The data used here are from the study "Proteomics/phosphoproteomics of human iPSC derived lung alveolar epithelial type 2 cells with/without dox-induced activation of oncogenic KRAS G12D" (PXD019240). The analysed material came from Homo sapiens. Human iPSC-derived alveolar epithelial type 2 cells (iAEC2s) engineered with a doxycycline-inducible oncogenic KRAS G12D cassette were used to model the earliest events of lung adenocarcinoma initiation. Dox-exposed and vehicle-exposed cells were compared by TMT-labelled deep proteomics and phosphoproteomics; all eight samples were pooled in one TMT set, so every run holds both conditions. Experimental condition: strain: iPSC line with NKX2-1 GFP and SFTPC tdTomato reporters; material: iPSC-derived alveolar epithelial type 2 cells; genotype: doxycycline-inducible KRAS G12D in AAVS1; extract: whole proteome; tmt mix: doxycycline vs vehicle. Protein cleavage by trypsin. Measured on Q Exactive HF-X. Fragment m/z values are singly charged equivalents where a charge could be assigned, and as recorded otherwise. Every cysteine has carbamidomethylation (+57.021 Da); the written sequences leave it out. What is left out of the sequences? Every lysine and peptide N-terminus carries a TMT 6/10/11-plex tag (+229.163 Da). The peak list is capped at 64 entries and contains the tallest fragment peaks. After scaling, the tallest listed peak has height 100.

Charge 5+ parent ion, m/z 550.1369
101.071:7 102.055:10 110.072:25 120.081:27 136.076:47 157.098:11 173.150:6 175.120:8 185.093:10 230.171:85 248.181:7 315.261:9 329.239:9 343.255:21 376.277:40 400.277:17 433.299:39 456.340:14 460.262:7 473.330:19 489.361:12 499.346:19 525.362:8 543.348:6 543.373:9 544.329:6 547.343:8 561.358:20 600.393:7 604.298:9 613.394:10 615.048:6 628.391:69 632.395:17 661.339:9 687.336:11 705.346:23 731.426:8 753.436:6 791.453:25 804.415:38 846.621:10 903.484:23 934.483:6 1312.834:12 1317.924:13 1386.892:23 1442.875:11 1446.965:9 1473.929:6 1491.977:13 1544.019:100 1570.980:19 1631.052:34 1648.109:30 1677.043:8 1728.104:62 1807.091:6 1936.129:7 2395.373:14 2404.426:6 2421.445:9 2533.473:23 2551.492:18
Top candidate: VAVEYLDPSPEVQKKK, probability 0.99
PTMs: only the fixed ones
Elemental formula: C115[13C]16H216N24[15N]4O34
Explained intensity: 46%
Cleavages seen: 12 of 15
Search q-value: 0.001
Protein match: Mitotic checkpoint protein BUB3 (BUB3, O43684)
Protein positions: 203-218
Fragment assignments:
y7	1544.019
cleaved tag	230.171
b4	628.391
y9	1728.104
Y immonium	136.076
y1	376.277
y8	1631.052
b5	791.453
b3	499.346
b2	400.277
y5	1317.924
E immonium	102.055
b1	329.239
y6	1446.965
Q immonium	101.071
a4	600.393
y10³⁺	615.048